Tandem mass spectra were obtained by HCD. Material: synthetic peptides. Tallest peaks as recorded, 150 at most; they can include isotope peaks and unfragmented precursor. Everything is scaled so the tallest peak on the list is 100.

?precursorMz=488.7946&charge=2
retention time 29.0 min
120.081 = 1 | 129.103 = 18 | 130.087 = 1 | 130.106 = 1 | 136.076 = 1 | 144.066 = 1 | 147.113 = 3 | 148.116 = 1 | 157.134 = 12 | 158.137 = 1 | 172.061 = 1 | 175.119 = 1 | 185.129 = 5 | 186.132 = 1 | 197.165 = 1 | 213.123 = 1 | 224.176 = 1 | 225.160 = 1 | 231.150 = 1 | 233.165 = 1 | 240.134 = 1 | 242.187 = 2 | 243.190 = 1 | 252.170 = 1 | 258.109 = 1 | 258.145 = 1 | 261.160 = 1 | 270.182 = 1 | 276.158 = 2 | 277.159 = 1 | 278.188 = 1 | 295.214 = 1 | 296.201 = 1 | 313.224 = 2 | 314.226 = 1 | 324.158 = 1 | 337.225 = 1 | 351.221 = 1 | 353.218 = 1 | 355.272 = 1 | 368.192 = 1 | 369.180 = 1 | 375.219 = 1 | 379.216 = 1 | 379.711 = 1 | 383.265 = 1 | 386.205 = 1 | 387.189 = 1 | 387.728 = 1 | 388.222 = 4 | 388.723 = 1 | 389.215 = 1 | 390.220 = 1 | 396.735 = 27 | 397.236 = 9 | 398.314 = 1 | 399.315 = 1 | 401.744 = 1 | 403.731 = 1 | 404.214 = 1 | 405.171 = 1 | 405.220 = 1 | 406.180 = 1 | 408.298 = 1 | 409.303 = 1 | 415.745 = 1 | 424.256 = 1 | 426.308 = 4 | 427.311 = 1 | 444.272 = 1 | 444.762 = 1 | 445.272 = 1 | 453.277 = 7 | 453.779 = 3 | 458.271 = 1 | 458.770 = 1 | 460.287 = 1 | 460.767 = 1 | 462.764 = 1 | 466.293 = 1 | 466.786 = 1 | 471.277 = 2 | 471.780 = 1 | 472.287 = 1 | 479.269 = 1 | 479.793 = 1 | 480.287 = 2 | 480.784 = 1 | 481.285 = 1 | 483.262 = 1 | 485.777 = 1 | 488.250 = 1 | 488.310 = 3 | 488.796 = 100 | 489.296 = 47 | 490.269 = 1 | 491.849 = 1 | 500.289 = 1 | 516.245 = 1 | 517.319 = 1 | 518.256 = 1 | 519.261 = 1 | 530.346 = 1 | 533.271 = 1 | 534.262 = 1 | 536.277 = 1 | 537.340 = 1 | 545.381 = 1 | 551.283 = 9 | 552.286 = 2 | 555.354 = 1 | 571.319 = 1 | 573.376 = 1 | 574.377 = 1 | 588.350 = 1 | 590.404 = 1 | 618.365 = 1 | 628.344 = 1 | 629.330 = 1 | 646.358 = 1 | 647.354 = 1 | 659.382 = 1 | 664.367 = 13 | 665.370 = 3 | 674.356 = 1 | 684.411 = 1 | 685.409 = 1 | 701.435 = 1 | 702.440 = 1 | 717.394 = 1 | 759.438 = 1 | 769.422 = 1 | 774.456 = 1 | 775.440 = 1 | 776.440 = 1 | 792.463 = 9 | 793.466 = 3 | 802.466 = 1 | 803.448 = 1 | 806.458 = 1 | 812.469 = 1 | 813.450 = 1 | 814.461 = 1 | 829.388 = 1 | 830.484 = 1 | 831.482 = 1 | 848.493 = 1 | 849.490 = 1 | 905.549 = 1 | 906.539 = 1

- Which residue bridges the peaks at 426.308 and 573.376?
  For a gap of 147.068, the match is phenylalanine (F), with residue mass 147.068.

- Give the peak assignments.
  y1 +K (147.113) | y2 +E (276.158) | y3 +Q (404.214) | y4 +F (551.283) | y5 +I (664.367) | y6 +K (792.463) | y6++ (396.735) | y7 +L (905.549) | y7++ (453.277) | b2 +AL (185.129) | b3 +K (313.224) | b4 +I (426.308) | b5 +F (573.376) | b6 +Q (701.435) | b6++ (351.221) | b7 +E (830.484) | b7++ (415.745) | y1-H2O (129.103) | y1-NH3 (130.087) | y2-H2O (258.145) | y3-H2O (386.205) | y3-NH3 (387.189) | y4-H2O (533.271) | y5-H2O (646.358) | y6-H2O (774.456) | y6-NH3 (775.440) | y6-H2O++ (387.728) | y6-NH3++ (388.222) | y7-H2O++ (444.272) | y7-NH3++ (444.762) | b3-H2O (295.214) | b4-H2O (408.298) | b5-H2O++ (278.188) | b6-NH3 (684.411) | b7-H2O (812.469) | b7-NH3 (813.450) | a2 (157.134) | a4 (398.314) | a5 (545.381) | prec-H2O++ (479.793) | prec-NH3++ (480.287) | prec++ (488.796) | int. IF-CO (233.165) | int. LK (242.187) | int. QE (258.109) | int. IF (261.160) | int. LKI (355.272) | imm(F) (120.081) | y1-H2O M+1 (130.106) | y1 M+1 (148.116) | a2 M+1 (158.137) | b2 M+1 (186.132) | int. LK M+1 (243.190) | y2 M+1 (277.159) | b3 M+1 (314.226) | y6-NH3++ M+1 (388.723) | y6++ M+1 (397.236) | a4 M+1 (399.315) | y3 M+1 (405.220) | b4-H2O M+1 (409.303) | b4 M+1 (427.311) | y7++ M+1 (453.779) | prec-NH3++ M+1 (480.784) | prec-NH3++ M+2 (481.285) | prec++ M+1 (489.296) | y4 M+1 (552.286) | b5 M+1 (574.377) | y5 M+1 (665.370) | b6-NH3 M+1 (685.409) | b6 M+1 (702.440) | y6-NH3 M+1 (776.440) | y6 M+1 (793.466) | b7 M+1 (831.482)

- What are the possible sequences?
  ALKIFQEK
Assignment confidence: 99%